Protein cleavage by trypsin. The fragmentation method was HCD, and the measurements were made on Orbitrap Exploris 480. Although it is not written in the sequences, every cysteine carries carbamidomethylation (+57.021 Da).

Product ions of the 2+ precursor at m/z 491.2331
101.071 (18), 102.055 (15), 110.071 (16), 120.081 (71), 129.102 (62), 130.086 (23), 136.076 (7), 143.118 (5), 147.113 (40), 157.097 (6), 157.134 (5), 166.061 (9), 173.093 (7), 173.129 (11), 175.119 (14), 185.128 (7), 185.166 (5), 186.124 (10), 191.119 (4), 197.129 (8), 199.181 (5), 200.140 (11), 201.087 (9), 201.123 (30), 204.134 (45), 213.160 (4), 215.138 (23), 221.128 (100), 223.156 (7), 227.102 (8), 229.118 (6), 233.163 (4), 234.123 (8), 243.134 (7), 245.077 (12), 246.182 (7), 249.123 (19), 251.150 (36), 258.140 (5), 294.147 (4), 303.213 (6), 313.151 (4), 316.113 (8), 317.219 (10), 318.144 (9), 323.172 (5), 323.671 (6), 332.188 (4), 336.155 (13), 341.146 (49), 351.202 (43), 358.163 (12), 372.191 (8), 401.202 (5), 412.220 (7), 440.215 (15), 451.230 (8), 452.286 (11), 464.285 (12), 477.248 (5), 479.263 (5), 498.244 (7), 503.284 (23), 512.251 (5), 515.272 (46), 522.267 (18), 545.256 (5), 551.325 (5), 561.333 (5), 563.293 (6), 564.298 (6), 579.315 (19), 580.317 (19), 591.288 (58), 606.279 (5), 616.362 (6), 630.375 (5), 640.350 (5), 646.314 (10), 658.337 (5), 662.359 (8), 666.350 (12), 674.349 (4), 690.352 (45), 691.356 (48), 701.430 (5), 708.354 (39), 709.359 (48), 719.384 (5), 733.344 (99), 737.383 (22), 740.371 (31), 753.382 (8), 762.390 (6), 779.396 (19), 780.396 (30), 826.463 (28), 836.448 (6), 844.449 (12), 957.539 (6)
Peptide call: TFSMPGWR [confident]
Molecular formula: C45H64N12O11S
Precursor mass error: -2.2 ppm
Observed mass: 980.452 Da
Order not fixed by the main ion series: T1-F2, P5-W7
Fragment annotation: 175.119 y1, 515.272 y4, 258.140 y4^2+, 646.314 y5, 733.344 y6, 249.123 b2, 336.155 b3, 498.244 y4-NH3, 318.144 b3-H2O, 221.128 a2, 120.081 imm. F
Probable second peptide in the scan: LHPENVAEDLFGK (3+, m/z 490.25): 147.113 y1, 204.134 y2, 251.150 b2, 351.202 y3, 464.285 y4, 477.248 b4, 579.315 y5, 591.288 b5, 690.352 b6, 708.354 y6, 779.396 y7